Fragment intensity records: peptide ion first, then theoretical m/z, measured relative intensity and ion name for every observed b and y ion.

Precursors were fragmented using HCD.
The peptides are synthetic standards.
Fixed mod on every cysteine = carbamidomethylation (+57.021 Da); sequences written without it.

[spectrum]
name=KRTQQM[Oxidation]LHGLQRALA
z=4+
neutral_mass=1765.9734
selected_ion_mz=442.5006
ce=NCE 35
n;Ion m/z;RA;assignment
1;143.105;0.020;b2++
2;193.629;0.130;b3++
3;203.139;0.160;y2
4;257.658;0.200;b4++
5;279.672;0.030;y5++
6;285.203;0.020;b2
7;321.688;0.070;b5++
8;336.214;0.050;y6++
9;347.187;0.180;b8+++
10;366.194;0.150;b9+++
11;395.205;0.060;b6++
12;403.889;0.030;b10+++
13;430.277;0.270;y4
14;433.254;0.540;y8++
15;446.575;0.040;b11+++
16;451.747;0.090;b7++
17;489.796;0.110;y9++
18;498.609;0.140;b12+++
19;514.310;0.140;b4
20;522.288;0.110;b13+++
21;546.967;0.250;y14+++
22;548.788;0.140;b9++
23;558.336;1.000;y5
24;559.982;0.050;b14+++
25;563.313;0.130;y10++
26;605.330;0.040;b10++
27;627.343;0.050;y11++
28;642.368;0.060;b5
29;671.420;0.280;y6
30;691.372;0.040;y12++
31;728.441;0.930;y7
32;741.896;0.030;y13++
33;865.500;0.110;y8
34;978.584;0.020;y9

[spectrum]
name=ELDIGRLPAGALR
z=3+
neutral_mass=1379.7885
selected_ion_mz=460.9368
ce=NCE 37
n;Ion m/z;RA;assignment
1;175.119;0.400;y1
2;243.134;0.020;b2
3;288.203;0.070;y2
4;292.679;0.090;y6++
5;349.221;0.020;y7++
6;359.240;0.020;y3
7;399.229;0.030;b7++
8;416.262;0.230;y4
9;427.272;0.040;y8++
10;455.783;1.000;y9++
11;487.299;0.220;y5
12;512.325;0.710;y10++
13;569.838;0.600;y11++
14;584.352;0.560;y6
15;626.380;0.070;y12++
16;697.436;0.160;y7

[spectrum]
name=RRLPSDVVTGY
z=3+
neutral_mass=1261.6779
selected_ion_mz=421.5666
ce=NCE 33
n;Ion m/z;RA;assignment
1;182.081;0.320;y1
2;239.103;0.130;y2
3;363.206;1.000;b6++
4;412.741;0.320;b7++
5;462.275;0.150;b8++
6;512.799;0.060;b9++
7;541.309;0.120;b10++
8;725.405;0.030;b6
9;824.474;0.030;b7